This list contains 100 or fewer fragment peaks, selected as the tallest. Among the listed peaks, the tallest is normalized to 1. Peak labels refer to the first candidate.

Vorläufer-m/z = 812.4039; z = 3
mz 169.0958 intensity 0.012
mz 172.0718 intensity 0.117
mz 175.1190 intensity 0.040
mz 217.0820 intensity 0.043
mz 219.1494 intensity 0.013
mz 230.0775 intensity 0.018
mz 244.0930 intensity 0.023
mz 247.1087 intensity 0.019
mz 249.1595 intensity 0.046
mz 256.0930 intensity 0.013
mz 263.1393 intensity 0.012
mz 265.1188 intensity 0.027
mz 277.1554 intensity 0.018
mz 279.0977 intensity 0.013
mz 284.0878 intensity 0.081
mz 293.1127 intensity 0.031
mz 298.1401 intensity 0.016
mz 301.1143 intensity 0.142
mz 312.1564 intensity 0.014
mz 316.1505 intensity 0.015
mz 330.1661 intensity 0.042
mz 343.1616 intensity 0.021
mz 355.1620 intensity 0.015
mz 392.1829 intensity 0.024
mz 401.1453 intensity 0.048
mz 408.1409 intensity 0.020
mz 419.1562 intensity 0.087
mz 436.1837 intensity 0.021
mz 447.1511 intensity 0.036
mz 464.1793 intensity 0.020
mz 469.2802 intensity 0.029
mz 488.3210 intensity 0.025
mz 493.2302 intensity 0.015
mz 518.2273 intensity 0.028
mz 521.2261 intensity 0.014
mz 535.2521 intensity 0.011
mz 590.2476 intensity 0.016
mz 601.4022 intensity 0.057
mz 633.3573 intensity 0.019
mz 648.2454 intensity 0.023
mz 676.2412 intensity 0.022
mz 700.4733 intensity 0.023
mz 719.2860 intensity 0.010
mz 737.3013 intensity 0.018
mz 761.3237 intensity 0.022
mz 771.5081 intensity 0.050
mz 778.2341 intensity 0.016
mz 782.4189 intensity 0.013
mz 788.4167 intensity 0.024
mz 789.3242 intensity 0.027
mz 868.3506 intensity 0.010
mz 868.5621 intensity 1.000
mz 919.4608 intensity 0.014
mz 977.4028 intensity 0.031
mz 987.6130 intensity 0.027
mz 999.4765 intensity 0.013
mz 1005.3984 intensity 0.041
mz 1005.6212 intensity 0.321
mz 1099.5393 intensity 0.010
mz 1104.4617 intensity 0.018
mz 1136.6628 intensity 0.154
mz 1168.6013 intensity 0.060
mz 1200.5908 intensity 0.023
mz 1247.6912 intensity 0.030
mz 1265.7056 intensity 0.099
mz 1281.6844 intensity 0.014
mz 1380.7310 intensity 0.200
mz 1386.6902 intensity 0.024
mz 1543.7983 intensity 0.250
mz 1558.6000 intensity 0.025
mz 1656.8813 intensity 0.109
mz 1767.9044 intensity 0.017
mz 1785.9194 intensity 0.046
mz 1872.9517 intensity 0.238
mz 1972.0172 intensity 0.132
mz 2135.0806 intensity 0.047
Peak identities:
- 169.10: internal PA
- 172.07: b2
- 175.12: y1
- 217.08: internal SE
- 244.09: internal NE
- 249.16: internal LY-CO
- 263.14: internal YV
- 265.12: internal EY-CO
- 277.16: internal LY
- 279.10: internal YD
- 284.09: b3-NH3
- 293.11: internal EY
- 298.14: internal VSE-H2O
- 301.11: b3
- 312.16: internal SEL-H2O
- 316.15: internal VSE
- 330.17: internal SEL
- 392.18: internal EYV
- 408.14: internal YDE
- 436.18: a4
- 447.15: b4-NH3
- 464.18: b4
- 488.32: y4
- 493.23: internal SELY
- 521.23: internal ELYD
- 601.40: y5
- 633.36: y11(2+)
- 700.47: y6
- 771.51: y7
- 868.56: y8
- 987.61: y9-H2O
- 1005.62: y9
- 1136.66: y10
- 1247.69: y11-H2O
- 1265.71: y11
- 1380.73: y12
- 1543.80: y13
- 1656.88: y14
- 1767.90: y15-H2O
- 1785.92: y15
- 1872.95: y16
- 1972.02: y17
- 2135.08: y18
ID: GNEYVSELYDEMHPAVLSLIR (99%)
Calculated mass: 2434.1839 Da; Error: +2.5 ppm; Explained intensity: 83%; Measured neutral mass: 2434.190 Da

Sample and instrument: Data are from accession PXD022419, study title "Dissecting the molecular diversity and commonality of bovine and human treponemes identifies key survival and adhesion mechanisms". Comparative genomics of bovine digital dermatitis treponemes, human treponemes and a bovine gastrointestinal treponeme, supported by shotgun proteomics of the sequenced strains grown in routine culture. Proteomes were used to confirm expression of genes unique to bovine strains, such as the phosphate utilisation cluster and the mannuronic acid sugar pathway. Recorded for this sample: organism: Treponema phagedenis; material: cell pellet. The digest was prepared with trypsin. Spectra from Q Exactive.